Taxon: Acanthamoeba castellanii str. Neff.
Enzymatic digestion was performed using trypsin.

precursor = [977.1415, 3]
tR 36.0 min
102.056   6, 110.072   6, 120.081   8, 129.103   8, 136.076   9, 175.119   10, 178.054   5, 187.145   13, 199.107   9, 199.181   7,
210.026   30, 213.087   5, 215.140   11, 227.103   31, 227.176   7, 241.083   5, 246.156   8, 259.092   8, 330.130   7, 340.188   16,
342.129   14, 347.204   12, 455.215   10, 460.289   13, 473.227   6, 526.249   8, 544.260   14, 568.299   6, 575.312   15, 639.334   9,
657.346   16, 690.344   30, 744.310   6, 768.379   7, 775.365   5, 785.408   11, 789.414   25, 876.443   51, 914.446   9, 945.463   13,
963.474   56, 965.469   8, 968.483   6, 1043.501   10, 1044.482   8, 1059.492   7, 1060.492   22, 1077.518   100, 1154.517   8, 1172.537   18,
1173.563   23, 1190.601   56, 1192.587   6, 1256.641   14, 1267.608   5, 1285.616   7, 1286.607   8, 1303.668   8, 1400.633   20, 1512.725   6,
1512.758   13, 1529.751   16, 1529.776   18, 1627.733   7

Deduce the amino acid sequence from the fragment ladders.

At charge 3+, a precursor m/z of 977.1415 gives a neutral mass of 2928.403 Da.

y series read C-terminus first; origin at water plus a proton (19.018):
y1 175.119: +156.101 = R
y2 246.156: +71.037 = A
y3 347.204: +101.048 = T
y4 460.289: +113.085 = L/I
y5 575.312: +115.023 = D
y6 690.344: +115.032 = D
y7 789.414: +99.070 = V
y8 876.443: +87.029 = S
y9 963.474: +87.031 = S
y10 1077.518: +114.044 = N
y11 1190.601: +113.083 = L/I
y(n) 1529.776: +339.175 = an unassigned stretch
From the end of the y ladder to the whole peptide (MH+): 1399.63 = an unassigned stretch

b ladder as read from the N-terminus, with a proton (1.007) as the base:
b2 215.140: +214.133 = maybe L/I + T; order not shown
b4 473.227: +258.087 = a mass that would fit E + E
b5 544.260: +71.033 = A
b6 657.346: +113.086 = L/I
b7 785.408: +128.062 = Q
b8 914.446: +129.038 = E
b9 1043.501: +129.055 = E
b10 1172.537: +129.036 = E
b11 1285.616: +113.079 = L/I
b12 1400.633: +115.017 = D

From these steps alone: [gap 214.133][gap 258.087]ALQEEELD[gap 339.175]LNSSVDDLTAR. I and L are not distinguished.

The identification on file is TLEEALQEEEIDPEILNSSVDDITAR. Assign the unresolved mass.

214.133: TL, 214.132 by calculation
258.087: EE, 258.085 by calculation
339.175: PEI, 339.179 by calculation
Peptide mass: 2928.409 Da (calculated).

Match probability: 0.99
Peaks accounted for: 102.056 Imm-E, 175.119 y1+, 187.145 a2+, 199.107 internal-PE-CO, 199.181 internal-IL-CO, 213.087 internal-DP, 215.140 b2+, 227.103 internal-PE, 227.176 internal-IL, 241.083 internal-EE-H2O, 246.156 y2+, 259.092 internal-EE, 330.130 internal-EEA, 340.188 internal-PEI, 342.129 internal-DPE, 347.204 y3+, 455.215 b4-H2O+, 460.289 y4+, 473.227 b4+, 526.249 b5-H2O+, 544.260 b5+, 575.312 y5+, 639.334 b6-H2O+, 657.346 b6+, 690.344 y6+, 768.379 b7-NH3+, 785.408 b7+, 789.414 y7+, 876.443 y8+, 914.446 b8+, 945.463 y9-H2O+, 963.474 y9+, 1043.501 b9+, 1060.492 y10-NH3+, 1077.518 y10+, 1154.517 b10-H2O+, 1172.537 b10+, 1173.563 y11-NH3+, 1190.601 y11+, 1267.608 b11-H2O+, 1285.616 b11+, 1400.633 b12+, 1512.758 y14-NH3+, 1529.776 y14+